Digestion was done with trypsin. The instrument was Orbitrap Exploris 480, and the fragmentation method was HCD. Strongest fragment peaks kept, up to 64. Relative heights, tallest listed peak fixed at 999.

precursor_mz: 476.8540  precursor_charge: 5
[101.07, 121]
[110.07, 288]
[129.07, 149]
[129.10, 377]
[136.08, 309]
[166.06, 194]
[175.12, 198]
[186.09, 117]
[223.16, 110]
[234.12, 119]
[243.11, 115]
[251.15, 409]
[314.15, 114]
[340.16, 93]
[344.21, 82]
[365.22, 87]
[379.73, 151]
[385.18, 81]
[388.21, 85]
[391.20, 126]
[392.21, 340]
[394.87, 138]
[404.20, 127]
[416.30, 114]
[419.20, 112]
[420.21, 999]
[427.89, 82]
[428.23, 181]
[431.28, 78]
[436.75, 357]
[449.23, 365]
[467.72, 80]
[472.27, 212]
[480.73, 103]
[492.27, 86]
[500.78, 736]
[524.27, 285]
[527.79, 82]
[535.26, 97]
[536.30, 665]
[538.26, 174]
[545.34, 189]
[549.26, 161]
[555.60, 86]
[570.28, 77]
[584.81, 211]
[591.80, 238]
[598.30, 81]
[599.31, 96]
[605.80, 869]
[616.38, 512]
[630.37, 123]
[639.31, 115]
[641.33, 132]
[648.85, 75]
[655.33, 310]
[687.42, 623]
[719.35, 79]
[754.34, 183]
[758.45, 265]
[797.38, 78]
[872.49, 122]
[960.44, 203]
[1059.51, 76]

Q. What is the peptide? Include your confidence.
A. IHHDKHHAAYVAGANAAAEKLR
Confidence: 99%
Other possibilities: nothing close

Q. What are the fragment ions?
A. 101.07 int AG-CO, 110.07 H immonium, 129.07 int AG, 136.08 Y immonium, 175.12 y1, 186.09 int AN, 223.16 a2, 243.11 int GAN, 251.15 b2, 314.15 int AGAN, 344.21 y6++, 379.73 y7++, 388.21 b3, 391.20 int YVAG, 404.20 b10+++, 416.30 y3, 436.75 y8++, 472.27 y9++, 492.27 y10-NH3++, 500.78 y10++, 524.27 b9++, 527.79 y11-NH3++, 536.30 y11++, 545.34 y4, 605.80 b10++, 616.38 y5, 655.33 b11++, 687.42 y6, 758.45 y7, 872.49 y8

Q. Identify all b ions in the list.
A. b2, b3, b9, b10 and b11.

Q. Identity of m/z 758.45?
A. The annotation at m/z 758.45 is y7, which stands for the last 7 residues (AAAEKLR), charge 1+.